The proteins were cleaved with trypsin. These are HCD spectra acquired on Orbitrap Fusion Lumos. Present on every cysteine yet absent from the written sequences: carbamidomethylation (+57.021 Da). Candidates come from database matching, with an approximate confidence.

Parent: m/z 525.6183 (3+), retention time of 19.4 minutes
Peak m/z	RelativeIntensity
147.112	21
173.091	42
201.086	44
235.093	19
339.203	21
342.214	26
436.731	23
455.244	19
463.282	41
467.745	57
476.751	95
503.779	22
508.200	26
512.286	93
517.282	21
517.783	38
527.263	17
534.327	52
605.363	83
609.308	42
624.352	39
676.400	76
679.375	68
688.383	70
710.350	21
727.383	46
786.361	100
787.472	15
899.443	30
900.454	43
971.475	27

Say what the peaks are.
y1 147.11, y4 463.28, y5 534.33, y6 605.36, y7 676.40, b2 201.09, b7 786.36, b8 899.44, y13-NH3++ 679.38, a2 173.09

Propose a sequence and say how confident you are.
AEQAKEEIAAASTKK - near certain, 99%

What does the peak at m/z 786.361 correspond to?
At m/z 786.361: b7, corresponding to the first 7 residues (AEQAKEE), charge 1+.

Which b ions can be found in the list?
b2, b7 and b8.

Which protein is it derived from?
Triadin (Trdn, E9Q9K5), residues 420 to 434.